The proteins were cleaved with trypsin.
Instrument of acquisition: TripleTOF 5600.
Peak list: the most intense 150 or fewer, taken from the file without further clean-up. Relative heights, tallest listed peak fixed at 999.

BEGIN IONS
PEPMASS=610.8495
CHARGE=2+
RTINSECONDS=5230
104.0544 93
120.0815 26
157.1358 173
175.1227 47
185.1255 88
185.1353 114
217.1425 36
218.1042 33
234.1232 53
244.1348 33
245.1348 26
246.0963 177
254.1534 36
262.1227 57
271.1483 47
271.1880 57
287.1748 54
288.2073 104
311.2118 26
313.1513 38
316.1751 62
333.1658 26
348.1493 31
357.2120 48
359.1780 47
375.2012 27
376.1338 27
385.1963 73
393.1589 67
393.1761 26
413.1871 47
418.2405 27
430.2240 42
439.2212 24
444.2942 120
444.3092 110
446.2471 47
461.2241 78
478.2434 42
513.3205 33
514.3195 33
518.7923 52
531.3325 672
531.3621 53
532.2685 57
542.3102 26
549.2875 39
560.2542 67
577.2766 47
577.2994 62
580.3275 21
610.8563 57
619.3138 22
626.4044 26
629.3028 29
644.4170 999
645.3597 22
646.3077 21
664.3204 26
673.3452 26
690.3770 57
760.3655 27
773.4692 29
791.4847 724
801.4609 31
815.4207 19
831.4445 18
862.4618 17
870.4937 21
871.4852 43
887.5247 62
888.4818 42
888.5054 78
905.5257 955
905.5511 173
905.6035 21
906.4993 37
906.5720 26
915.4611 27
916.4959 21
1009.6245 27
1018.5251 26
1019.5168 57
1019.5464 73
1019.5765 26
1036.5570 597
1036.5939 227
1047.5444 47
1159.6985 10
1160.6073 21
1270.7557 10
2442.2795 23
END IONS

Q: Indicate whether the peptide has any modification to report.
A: No, none to report.

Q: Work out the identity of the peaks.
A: 104.0544 M immonium; 120.0815 F immonium; 157.1358 a2; 175.1227 y1; 185.1255 b2; 245.1348 int LM; 262.1227 int NF; 288.2073 y2; 316.1751 b3; 359.1780 int LMN; 413.1871 b4-NH3; 430.2240 b4; 444.2942 y4; 513.3205 y5-H2O; 518.7923 y9²⁺; 531.3325 y5; 549.2875 a5; 560.2542 b5-NH3; 577.2766 b5; 626.4044 y6-H2O; 644.4170 y6; 673.3452 b6-NH3; 690.3770 b6; 760.3655 b7-NH3; 773.4692 y7-H2O; 791.4847 y7; 887.5247 y8-H2O; 888.5054 y8-NH3; 905.5257 y8; 915.4611 b9-H2O; 1019.5464 y9-NH3; 1036.5570 y9

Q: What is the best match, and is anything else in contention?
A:
- ALMNFLSGVLR, probability 99%

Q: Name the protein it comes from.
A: Coatomer subunit gamma (CHLRE_06g310750v5, A0A2K3DRN1), residues 411 to 421.

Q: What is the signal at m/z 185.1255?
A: The ion b2 gives the peak at m/z 185.1255; it corresponds to the first 2 residues (AL), charge 1+.

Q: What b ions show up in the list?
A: b2, b3, b4, b5 and b6.

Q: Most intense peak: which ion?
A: The ion observed at m/z 644.4170 is y6. It represents the last 6 residues (LSGVLR), charge 1+.